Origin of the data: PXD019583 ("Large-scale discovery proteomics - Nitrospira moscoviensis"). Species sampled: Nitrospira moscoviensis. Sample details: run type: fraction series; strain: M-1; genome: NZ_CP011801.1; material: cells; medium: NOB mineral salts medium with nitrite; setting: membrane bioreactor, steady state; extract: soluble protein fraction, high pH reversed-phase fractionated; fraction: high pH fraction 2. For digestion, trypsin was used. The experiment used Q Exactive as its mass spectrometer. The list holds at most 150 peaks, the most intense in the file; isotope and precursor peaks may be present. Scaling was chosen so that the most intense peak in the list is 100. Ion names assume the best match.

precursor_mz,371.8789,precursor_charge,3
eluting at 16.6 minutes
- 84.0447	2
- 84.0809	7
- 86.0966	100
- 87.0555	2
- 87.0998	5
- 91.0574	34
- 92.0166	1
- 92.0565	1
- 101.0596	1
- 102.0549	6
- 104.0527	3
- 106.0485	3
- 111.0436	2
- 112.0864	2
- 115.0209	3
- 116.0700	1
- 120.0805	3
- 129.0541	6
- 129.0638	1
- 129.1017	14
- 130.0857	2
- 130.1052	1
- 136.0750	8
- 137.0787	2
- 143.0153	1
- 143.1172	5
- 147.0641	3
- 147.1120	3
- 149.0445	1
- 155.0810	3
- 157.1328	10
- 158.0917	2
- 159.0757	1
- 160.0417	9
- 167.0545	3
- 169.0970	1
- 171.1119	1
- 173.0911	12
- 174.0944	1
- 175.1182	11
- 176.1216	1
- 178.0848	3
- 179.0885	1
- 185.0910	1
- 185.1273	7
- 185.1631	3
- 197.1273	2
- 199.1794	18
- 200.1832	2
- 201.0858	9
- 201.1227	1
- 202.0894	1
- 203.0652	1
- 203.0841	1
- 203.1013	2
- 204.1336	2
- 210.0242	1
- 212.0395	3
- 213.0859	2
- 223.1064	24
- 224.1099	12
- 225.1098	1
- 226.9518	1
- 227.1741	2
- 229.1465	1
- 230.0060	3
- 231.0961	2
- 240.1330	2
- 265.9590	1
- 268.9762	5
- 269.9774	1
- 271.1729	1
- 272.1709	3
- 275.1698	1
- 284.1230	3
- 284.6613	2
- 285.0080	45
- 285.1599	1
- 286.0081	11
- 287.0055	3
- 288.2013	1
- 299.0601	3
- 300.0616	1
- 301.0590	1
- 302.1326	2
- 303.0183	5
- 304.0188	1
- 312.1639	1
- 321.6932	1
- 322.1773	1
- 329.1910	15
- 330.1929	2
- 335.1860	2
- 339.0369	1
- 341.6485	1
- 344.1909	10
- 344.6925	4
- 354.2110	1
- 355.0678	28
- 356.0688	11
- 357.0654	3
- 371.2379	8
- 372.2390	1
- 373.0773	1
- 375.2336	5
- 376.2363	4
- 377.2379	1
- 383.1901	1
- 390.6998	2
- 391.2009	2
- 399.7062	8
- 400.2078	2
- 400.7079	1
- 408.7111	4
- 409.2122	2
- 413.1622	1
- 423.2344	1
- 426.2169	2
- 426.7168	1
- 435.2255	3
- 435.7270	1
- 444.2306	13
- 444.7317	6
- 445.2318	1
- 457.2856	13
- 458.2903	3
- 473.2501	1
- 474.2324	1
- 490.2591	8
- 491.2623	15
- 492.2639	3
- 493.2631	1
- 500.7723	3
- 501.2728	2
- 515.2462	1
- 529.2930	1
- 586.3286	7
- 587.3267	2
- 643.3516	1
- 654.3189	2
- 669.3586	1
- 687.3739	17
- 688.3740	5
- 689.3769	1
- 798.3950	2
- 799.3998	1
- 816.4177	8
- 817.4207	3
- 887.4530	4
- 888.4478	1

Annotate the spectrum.
immonium E-18: 84.04
immonium K-17: 84.08
immonium L/I: 86.10
immonium L/I isotope: 87.10
immonium E: 102.05
immonium R-17: 112.09
internal GP: 155.08
internal LA-28: 157.13
y1-17: 158.09
internal AE-28: 173.09
internal AE-28 isotope: 174.09
y1: 175.12
y1 isotope: 176.12
internal LA: 185.13
a2: 199.18
a2 isotope: 200.18
internal AE: 201.09
internal AE isotope: 202.09
internal ET-28: 203.10
internal ET-18: 213.09
b2: 227.17
y4^2: 229.15
internal ET: 231.10
y2: 272.17
internal AET-18: 284.12
y5-18^2: 284.66
y5-18^2 isotope: 285.16
internal AET: 302.13
y3-17: 312.16
y3: 329.19
y3 isotope: 330.19
y6-18^2: 335.19
y6^2: 344.19
y6^2 isotope: 344.69
y7-18^2: 399.71
y7-18^2 isotope: 400.21
y7-18^2 2nd isotope: 400.71
y7^2: 408.71
y7^2 isotope: 409.21
y8-18^2: 435.23
y8-18^2 isotope: 435.73
y8^2: 444.23
y8^2 isotope: 444.73
y8^2 2nd isotope: 445.23
y4: 457.29
y4 isotope: 458.29
y9^2: 500.77
y9^2 isotope: 501.27
y5: 586.33
y5 isotope: 587.33
y6-18: 669.36
y6: 687.37
y6 isotope: 688.37
y6 2nd isotope: 689.38
y7: 816.42
y7 isotope: 817.42
y8: 887.45

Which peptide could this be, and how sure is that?
LLAETEKGPR, confident, 99%

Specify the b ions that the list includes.
b2.

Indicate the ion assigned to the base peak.
The signal at m/z 86.0966 corresponds to immonium L/I, namely the immonium ion of leucine or isoleucine.

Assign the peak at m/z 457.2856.
The identity of the m/z 457.2856 peak is y4: the last 4 residues (KGPR), charge 1+.